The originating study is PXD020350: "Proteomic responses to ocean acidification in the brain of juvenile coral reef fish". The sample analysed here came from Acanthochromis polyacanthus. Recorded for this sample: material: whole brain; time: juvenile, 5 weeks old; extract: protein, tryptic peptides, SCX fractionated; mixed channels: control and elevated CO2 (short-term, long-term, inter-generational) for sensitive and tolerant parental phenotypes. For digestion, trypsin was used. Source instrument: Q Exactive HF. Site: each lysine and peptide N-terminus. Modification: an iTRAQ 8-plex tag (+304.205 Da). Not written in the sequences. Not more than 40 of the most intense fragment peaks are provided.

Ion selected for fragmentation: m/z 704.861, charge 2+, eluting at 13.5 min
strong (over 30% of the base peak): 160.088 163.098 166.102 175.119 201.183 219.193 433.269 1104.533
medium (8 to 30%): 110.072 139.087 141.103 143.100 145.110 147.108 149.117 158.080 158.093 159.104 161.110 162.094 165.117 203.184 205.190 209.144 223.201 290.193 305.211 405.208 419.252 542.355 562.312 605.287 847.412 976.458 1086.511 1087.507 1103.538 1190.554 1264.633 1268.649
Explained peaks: [(175.119, "y1 +R"), (405.208, "y3 +TE"), (605.287, "y5 +AE"), (847.412, "y7 +IE"), (976.458, "y8 +E"), (433.269, "b1 +Q"), (562.312, "b2 +E"), (158.093, "y1-NH3"), (305.211, "tag ion")]
Ranked matches:
1) QEIEAETER - 0.99
Modified residues: only the fixed ones
Calculated mass: 1407.7148 Da
Order not shown by the fragments: I3-E4, A5-E6, T7-E8